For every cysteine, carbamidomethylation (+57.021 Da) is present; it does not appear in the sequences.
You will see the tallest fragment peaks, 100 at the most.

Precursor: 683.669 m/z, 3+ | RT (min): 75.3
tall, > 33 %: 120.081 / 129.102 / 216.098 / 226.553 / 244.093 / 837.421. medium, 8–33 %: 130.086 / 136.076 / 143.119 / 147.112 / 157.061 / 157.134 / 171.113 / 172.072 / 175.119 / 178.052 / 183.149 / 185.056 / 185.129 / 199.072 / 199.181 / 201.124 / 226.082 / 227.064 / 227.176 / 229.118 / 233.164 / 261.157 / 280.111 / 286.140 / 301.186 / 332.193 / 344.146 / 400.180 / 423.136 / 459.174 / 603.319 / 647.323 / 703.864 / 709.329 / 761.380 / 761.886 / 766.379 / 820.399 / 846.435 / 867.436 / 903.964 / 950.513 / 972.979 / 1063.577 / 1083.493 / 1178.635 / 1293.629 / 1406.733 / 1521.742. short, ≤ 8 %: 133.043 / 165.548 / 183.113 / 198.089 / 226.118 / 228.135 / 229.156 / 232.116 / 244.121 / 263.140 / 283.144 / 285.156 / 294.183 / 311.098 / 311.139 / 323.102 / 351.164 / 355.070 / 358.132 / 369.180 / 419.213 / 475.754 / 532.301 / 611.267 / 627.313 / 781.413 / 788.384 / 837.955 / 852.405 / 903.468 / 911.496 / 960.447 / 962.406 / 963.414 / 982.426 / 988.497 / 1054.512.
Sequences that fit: {"NENGLDIDDLIAYRDANK": 0.99}
PTMs: none
Chemical formula: C86H137N25O33
Matched intensity: 51%
Bond coverage: 14 of 17
Protein match: Glutamate dehydrogenase (Ferpe_1357, H9UD41)
Location: 258-275
Taxon: Fervidobacterium pennivorans
Neutral mass: 2047.985 Da
Interpreted peaks:
  837.421 y7
  129.102 y1-H2O
  216.098 a2
  244.093 b2
  1293.629 y11
  950.513 y8
  136.076 imm(Y)
  226.082 b2-H2O
  147.112 y1
  761.886 y13 2+ iso1
  761.380 y13 2+
  820.399 y7-NH3
  703.864 y12 2+
  846.435 y15 2+
  766.379 y6
  903.964 y16 2+ iso1
  1063.577 y9
  647.323 y11 2+
  286.140 internal GLD
  261.157 y2
  344.146 internal DID
  1178.635 y10
  1521.742 y13
  130.086 y1-NH3
  332.193 y3
  459.174 internal DIDD
  1406.733 y12
  400.180 internal NGLD
  227.064 b2-NH3
  603.319 y5
  903.468 y16 2+
  532.301 y9 2+
  285.156 internal NGL
  419.213 y7 2+
  475.754 y8 2+
  358.132 b3

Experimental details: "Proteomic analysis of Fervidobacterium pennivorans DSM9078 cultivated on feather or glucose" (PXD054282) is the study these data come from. Taxonomy: Fervidobacterium pennivorans DSM 9078. Conditions of this sample: strain: DSM 9078; genome: CP003260. Peptides were generated by digestion with trypsin. Instrument for these spectra: Orbitrap Exploris 480.